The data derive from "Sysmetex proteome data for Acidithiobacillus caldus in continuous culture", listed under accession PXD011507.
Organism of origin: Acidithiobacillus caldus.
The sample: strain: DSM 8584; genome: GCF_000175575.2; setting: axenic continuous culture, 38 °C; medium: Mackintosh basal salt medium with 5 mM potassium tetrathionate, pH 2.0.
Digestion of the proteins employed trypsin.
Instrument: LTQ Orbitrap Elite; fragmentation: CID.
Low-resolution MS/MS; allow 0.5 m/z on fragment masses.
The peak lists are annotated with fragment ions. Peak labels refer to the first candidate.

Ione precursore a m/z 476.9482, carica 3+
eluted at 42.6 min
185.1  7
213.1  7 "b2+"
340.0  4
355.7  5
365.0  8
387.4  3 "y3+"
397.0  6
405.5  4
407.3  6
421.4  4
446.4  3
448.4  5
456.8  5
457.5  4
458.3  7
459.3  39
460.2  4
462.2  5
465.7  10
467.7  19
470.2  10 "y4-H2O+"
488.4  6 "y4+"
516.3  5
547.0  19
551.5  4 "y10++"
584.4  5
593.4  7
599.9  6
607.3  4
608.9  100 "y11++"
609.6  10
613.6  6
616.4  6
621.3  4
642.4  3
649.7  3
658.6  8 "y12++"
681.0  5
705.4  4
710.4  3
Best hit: IVDGKPTMVTLVR
P(correct): 99%
Modified residues: none
Molecular formula: C63H113N17O18S
Monoisotopic mass: 1427.8170 Da
Mass error: +4.0 ppm
Share of listed intensity explained: 37%
Cleavages seen: 5 of 12
Protein: TetH (tetH, A4ZV25)
Taxon: Acidithiobacillus caldus
Order not shown by the fragments: G4-V9, L11-R13